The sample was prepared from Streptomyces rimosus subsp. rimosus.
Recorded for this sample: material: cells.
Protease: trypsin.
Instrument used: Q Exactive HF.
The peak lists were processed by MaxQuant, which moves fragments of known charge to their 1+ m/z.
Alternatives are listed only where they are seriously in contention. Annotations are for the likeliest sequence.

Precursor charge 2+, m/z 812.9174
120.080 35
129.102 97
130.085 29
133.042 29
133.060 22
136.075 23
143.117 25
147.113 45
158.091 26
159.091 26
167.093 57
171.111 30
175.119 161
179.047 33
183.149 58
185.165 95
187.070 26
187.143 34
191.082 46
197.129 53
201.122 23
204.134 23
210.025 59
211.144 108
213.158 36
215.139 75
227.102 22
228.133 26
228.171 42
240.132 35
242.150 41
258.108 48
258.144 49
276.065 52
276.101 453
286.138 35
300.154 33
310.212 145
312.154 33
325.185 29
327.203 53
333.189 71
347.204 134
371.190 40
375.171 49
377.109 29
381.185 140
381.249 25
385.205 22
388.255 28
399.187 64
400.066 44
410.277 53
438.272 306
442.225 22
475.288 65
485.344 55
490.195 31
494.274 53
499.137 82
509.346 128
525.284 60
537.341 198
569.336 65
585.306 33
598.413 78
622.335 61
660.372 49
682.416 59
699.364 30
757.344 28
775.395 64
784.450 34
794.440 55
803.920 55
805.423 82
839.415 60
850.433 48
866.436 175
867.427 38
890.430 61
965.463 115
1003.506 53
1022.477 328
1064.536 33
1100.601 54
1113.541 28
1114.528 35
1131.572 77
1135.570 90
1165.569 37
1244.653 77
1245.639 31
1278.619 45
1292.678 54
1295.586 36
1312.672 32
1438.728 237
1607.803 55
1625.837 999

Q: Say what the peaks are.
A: 175.119 y1 +R; 347.204 y3 +TA; 660.372 y6 +VVD; 775.395 y7 +D; 890.430 y8 +D; 1003.506 y9 +L; 1131.572 y10 +Q; 1244.653 y11 +L; 1438.728 y12 +H(+57.02); 381.185 b3 +SVH(+57.02); 494.274 b4 +L; 622.335 b5 +Q; 850.433 b7 +LD; 965.463 b8 +D; 1064.536 b9 +V; 1278.619 b11 +VD; 158.091 y1-NH3; 1113.541 y10-H2O; 1114.528 y10-NH3; 803.920 precursor-H2O 2+

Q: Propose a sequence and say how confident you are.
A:
1. SVH(+57.02)LQLDDVVDTAR - 0.85
2. (+57.02)-SVHLQLDDVVDTAR - 0.05
Positional isomers that this scan does not fully resolve.

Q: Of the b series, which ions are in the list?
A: b3, b4, b5, b7, b8, b9 and b11.